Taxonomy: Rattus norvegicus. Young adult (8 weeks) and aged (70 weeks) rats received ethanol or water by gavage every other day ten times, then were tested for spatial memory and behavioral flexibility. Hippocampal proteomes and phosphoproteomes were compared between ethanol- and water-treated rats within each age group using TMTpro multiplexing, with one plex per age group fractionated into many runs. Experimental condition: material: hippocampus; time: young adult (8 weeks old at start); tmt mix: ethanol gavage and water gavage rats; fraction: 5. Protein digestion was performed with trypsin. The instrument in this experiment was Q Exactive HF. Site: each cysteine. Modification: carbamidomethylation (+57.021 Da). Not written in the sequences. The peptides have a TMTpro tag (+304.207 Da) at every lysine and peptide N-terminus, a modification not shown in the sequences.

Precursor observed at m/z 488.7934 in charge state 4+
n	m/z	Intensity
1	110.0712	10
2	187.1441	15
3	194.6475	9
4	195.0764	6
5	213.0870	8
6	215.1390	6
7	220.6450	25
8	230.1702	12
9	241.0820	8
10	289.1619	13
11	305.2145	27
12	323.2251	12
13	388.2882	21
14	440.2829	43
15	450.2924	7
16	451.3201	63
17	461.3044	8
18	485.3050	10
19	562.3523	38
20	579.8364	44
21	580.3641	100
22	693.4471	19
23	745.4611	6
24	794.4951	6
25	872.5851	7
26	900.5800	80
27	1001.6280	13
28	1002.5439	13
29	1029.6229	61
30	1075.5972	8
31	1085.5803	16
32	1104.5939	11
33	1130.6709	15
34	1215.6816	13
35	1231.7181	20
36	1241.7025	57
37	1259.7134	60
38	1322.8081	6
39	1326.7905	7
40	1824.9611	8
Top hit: YKEETIEK
Estimated probability: 99%
Alternatives: none
Calculated mass: 1951.1448 Da
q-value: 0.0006
Residues whose order the peaks leave open: Y1-K2
Labelled peaks:
* 580.3641 = y2
* 900.5800 = b2
* 451.3201 = y1
* 1029.6229 = b3
* 1259.7134 = b5
* 1241.7025 = b5-H2O
* 579.8364 = b4 2+
* 440.2829 = a1
* 562.3523 = y2-H2O
* 305.2145 = cleaved tag
* 1231.7181 = a5
* 693.4471 = y3
* 187.1441 = int. TI-CO
* 1001.6280 = a3
* 872.5851 = a2
* 215.1390 = int. TI
* 794.4951 = y4